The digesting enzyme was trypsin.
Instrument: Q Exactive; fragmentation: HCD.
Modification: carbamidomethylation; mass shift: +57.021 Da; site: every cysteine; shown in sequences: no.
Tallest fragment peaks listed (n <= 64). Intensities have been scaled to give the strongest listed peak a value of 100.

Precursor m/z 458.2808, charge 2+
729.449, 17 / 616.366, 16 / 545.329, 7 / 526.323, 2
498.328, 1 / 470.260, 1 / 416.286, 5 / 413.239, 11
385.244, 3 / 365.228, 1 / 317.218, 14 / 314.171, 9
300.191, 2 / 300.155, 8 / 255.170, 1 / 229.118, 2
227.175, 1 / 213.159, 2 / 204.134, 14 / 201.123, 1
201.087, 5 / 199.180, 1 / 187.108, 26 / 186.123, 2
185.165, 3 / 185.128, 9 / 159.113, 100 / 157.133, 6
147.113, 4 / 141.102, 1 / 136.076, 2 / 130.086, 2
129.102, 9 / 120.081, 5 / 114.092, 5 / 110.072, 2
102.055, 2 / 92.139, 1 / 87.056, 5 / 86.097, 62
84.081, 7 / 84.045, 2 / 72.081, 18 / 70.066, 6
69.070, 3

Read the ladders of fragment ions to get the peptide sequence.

The 2+ precursor ion, m/z 458.2808, has neutral mass 914.547 Da.

From a start of water plus a proton (19.018), the y ions read from the C-terminal end:
y1 147.113: +128.095 = K
y2 204.134: +57.021 = G
y3 317.218: +113.084 = L/I
y4 416.286: +99.068 = V
y5 545.329: +129.043 = E
y6 616.366: +71.037 = A
y7 729.449: +113.083 = L/I
The last y ion falls 186.11 short of MH+, which corresponds to tentatively S + V, order unknown

b ions read from the N-terminal end; the starting point is a proton (1.007):
b2 187.108: +186.101 = tentatively S + V, order unknown
b3 300.191: +113.083 = L/I

Partial sequence: (186.101 Da)LAEVLGK. Mass does not tell L from I, so L stands for either.

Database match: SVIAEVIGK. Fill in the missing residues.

186.101: SV, 186.100 by calculation
Whole peptide: calculated 914.544 Da, measured 914.547.

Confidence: 99%
Marked peaks:
y1: 147.11
y2: 204.13
y3: 317.22
y4: 416.29
y5: 545.33
y6: 616.37
y7: 729.45
y7++: 365.23
b2: 187.11
b3: 300.19
y1-H2O: 129.10
y1-NH3: 130.09
y2-H2O: 186.12
a2: 159.11
int IA-CO: 157.13
int IA: 185.13
int VI-CO: 185.17
int AE: 201.09
int EV-CO: 201.12
int VI: 213.16
int EV: 229.12
int AEV: 300.16
int IAE: 314.17
int VIAE: 413.24
imm. V: 72.08
imm. E-H2O: 84.05
imm. K-NH3: 84.08
imm. L/I: 86.10
imm. E: 102.06